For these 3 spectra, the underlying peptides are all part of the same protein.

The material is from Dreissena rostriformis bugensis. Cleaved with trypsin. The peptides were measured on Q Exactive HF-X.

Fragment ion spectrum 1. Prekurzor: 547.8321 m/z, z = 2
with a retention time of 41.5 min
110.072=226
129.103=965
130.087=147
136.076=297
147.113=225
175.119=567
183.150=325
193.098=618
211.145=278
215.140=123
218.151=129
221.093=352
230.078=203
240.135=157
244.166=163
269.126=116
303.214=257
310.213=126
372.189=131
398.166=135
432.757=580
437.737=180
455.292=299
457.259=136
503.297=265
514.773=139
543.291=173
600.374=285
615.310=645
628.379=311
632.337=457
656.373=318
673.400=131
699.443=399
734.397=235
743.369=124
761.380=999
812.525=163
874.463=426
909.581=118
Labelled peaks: y1 +K (147.113) | y2 +P (244.166) | y5 +VEK (600.374) | y6 +V (699.443) | y7 +L (812.525) | y8 +P (909.581) | y8^2 (455.292) | y1-H2O (129.103) | y1-NH3 (130.087)
Top candidate: GGAPLVVEKPK
Conf.: very high
Other contenders: none close

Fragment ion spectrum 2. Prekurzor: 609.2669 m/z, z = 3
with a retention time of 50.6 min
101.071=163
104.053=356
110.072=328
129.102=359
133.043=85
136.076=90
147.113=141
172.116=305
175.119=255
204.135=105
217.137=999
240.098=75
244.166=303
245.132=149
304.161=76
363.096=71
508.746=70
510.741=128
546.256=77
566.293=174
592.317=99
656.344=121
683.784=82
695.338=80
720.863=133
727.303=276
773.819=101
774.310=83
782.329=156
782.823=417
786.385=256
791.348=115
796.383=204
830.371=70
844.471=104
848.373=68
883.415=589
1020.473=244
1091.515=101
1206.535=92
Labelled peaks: y1 +R (175.119) | y2 +E (304.161) | y4 +YV (566.293) | y5 +E (695.338) | y6 +T (796.383) | y7 +S (883.415) | y8 +H (1020.473) | y8^2 (510.741) | y9 +A (1091.515) | y9^2 (546.256) | y10 +D (1206.535) | y11^2 +C[Carbamidomethyl] (683.784) | Imm-Q (101.071) | Imm-M (104.053) | Imm-H (110.072) | Imm-C(cam) (133.043) | Imm-Y (136.076)
Top candidate: M[Oxidation]LQAC[Carbamidomethyl]DAHSTEYVER
Conf.: very high
Other contenders: none close

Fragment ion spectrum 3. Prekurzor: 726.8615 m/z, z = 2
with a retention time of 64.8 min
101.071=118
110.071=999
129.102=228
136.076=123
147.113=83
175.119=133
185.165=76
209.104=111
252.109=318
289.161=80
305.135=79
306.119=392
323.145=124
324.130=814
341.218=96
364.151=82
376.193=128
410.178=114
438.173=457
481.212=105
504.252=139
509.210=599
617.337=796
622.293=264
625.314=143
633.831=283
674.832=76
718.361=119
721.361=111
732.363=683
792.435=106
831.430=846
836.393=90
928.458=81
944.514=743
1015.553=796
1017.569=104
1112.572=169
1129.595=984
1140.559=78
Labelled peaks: y1 +R (175.119) | y3 +GG (289.161) | y4 +S (376.193) | y5 +Q (504.252) | y6 +I (617.337) | y7 +D (732.363) | y8 +V (831.430) | y9 +L (944.514) | y10 +A (1015.553) | y11 +N (1129.595) | y12^2 +H (633.831) | b3 +DAH (324.130) | b4 +N (438.173) | b5 +A (509.210) | b6 +L (622.293) | b7 +V (721.361) | b8 +D (836.393) | y11-NH3 (1112.572) | y12-NH3^2 (625.314) | b3-H2O (306.119) | a4 (410.178) | a5 (481.212) | int. AH (209.104) | int. HN (252.109) | int. AHN (323.145) | Imm-Q (101.071) | Imm-H (110.071)
Top candidate: DAHNALVDIQSGGR
Conf.: very high
Other contenders: none close

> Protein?
Eukaryotic translation initiation factor 3 subunit C (DPMN_006469, A0A9D4MRZ6, Dreissena polymorpha).

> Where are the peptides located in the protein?
GGAPLVVEKPK (337-347), MLQACDAHSTEYVER (487-501), DAHNALVDIQSGGR (631-644).

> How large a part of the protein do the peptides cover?
40 of 924 amino acid residues (4%).